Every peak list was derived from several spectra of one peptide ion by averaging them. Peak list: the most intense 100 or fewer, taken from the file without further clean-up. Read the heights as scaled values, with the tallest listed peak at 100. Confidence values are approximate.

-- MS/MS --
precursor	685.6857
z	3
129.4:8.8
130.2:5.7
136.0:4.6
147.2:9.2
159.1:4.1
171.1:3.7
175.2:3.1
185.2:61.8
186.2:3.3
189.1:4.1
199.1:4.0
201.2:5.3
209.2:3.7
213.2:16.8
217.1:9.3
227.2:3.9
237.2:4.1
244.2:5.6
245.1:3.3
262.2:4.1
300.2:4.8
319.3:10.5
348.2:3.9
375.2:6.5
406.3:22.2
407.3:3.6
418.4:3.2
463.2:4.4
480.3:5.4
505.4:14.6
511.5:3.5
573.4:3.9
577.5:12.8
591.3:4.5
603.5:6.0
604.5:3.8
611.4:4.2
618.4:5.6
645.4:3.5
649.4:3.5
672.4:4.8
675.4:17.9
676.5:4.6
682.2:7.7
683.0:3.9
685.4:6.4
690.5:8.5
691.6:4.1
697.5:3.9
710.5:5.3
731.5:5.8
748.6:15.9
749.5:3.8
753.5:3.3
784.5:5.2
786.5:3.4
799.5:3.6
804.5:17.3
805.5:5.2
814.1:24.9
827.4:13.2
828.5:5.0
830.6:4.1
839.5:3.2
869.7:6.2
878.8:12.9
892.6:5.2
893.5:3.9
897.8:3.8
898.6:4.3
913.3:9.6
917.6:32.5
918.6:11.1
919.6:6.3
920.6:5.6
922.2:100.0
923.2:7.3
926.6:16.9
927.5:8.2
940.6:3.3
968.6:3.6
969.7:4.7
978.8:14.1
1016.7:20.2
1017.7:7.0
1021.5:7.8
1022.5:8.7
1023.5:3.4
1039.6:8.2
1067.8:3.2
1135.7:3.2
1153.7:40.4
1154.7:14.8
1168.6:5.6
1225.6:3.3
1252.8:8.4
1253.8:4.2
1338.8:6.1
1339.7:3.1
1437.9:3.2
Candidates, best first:
- VLSEMDQVHVLEGLVSGDK (prob. 0.99)
Modified residues: none; Chemical formula: C88H147N23O31S; Calculated monoisotopic mass: 2054.0354 Da; Share of listed intensity explained: 62%; Order not shown by the fragments: D6-Q7, E12-G13
Peak annotations: 922.2 -> y17²⁺, 185.2 -> a2, 1153.7 -> y11, 917.6 -> y9, 814.1 -> y15²⁺, 406.3 -> y4, 1016.7 -> y10, 675.4 -> y7 or b6, 804.5 -> y8, 213.2 -> b2, 748.6 -> y14²⁺, 1154.7 -> y11 M+1, 505.4 -> y5, 978.8 -> y18²⁺, 878.8 -> y16²⁺, 577.5 -> y11²⁺, 918.6 -> y9 M+1, 319.3 -> y3, 147.2 -> y1, 1022.5 -> b9-NH3, 1252.8 -> y12, 1039.6 -> b9, 1021.5 -> b9-H2O, 1017.7 -> y10 M+1, 618.4 -> y6, 244.2 -> y2-H2O, 805.5 -> y8 M+1, 300.2 -> b3, 1253.8 -> y12 M+1, 262.2 -> y2, 407.3 -> y4 M+1, 1023.5 -> b9-NH3 M+1, 1437.9 -> b13, 1135.7 -> y11-H2O

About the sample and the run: Species sampled: Zea mays. The technique used to fragment the peptides was HCD. Fragments were measured at unit resolution, so match them within 0.5 m/z.